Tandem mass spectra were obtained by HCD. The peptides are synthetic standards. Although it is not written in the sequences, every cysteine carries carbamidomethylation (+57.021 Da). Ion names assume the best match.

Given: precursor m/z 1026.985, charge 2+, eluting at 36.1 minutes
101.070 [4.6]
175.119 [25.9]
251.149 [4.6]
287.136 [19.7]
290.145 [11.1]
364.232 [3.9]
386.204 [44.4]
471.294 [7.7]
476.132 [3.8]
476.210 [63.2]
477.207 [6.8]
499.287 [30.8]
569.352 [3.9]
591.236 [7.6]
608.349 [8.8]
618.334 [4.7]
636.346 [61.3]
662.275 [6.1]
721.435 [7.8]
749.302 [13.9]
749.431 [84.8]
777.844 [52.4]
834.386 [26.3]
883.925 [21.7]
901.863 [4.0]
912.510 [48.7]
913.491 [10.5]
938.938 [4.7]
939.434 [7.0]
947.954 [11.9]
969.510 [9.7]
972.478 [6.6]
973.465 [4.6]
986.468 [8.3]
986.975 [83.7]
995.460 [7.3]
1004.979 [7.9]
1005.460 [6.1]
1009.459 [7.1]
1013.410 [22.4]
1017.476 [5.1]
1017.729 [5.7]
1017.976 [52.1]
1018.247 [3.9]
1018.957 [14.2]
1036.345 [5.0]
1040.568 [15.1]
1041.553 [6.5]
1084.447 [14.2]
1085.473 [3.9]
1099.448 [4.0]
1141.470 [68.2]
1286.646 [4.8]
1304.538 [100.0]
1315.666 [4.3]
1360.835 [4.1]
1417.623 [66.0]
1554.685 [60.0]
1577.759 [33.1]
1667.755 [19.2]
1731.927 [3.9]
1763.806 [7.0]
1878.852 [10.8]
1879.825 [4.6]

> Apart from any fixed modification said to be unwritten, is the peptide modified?
No, none to report.

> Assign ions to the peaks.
[(175.119, "y1 +R"), (290.145, "y2 +D"), (476.210, "y4 +GE"), (591.236, "y5 +D"), (662.275, "y6 +A"), (749.302, "y7 +S"), (1013.410, "y9 +TY"), (1084.447, "y10 +A"), (1141.470, "y11 +G"), (1304.538, "y12 +Y"), (1417.623, "y13 +L"), (1554.685, "y14 +H"), (777.844, "y14^2"), (1667.755, "y15 +L"), (834.386, "y15^2"), (883.925, "y16^2 +V"), (947.954, "y17^2 +Q"), (287.136, "b3 +SAQ"), (386.204, "b4 +V"), (499.287, "b5 +L"), (636.346, "b6 +H"), (749.431, "b7 +L"), (969.510, "b9 +YG"), (1577.759, "b15"), (1763.806, "b17 +GE"), (1878.852, "b18 +D"), (938.938, "y17-H2O^2"), (939.434, "y17-NH3^2"), (618.334, "b6-H2O"), (1286.646, "b12-H2O"), (471.294, "a5"), (608.349, "a6"), (721.435, "a7"), (1017.976, "prec-H2O^2"), (251.149, "int(LH)"), (364.232, "int(LHL)"), (101.070, "Imm-Q")]

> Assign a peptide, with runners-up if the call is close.
SAQVLHLYGATYSADGEDR
Reliability: high
Close rivals: none close

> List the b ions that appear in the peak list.
b3, b4, b5, b6, b7, b9, b15, b17 and b18.

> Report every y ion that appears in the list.
y1, y2, y4, y5, y6, y7, y9, y10, y11, y12, y13, y14, y15, y16 and y17.

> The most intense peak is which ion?
m/z 1304.538 is labelled y12, which refers to the last 12 residues (YGATYSADGEDR), charge 1+.